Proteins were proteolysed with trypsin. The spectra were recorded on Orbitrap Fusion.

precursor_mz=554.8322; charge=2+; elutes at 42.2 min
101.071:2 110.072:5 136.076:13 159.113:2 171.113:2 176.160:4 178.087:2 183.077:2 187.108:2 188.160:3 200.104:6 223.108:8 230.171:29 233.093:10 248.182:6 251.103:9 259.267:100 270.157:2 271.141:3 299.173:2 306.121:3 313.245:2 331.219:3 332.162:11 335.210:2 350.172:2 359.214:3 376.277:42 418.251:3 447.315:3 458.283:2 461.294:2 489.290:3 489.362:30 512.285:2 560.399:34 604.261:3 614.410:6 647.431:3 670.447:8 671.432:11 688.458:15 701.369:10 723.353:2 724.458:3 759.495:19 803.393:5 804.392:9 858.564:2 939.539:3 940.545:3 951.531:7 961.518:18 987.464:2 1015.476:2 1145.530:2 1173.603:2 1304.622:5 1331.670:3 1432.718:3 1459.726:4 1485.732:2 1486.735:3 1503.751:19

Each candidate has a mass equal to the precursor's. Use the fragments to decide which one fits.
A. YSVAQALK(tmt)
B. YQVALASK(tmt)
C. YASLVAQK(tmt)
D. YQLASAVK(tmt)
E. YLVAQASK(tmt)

A. b and y ion matches: 8 for A, 2 for B, 1 for C, 1 for D and 1 for E.

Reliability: secure
Peak assignments: 376.28 [y1], 560.40 [y3], 489.36 [y2], 230.17 [tag ion], 759.50 [y5], 688.46 [y4], 136.08 [immonium Y], 332.16 [b3-H2O], 671.43 [y4-NH3], 233.09 [b2-H2O], 251.10 [b2], 223.11 [a2], 670.45 [y4-H2O], 271.14 [int(AQA)], 858.56 [y6], 350.17 [b3], 101.07 [immonium Q], 299.17 [int(VAQ)]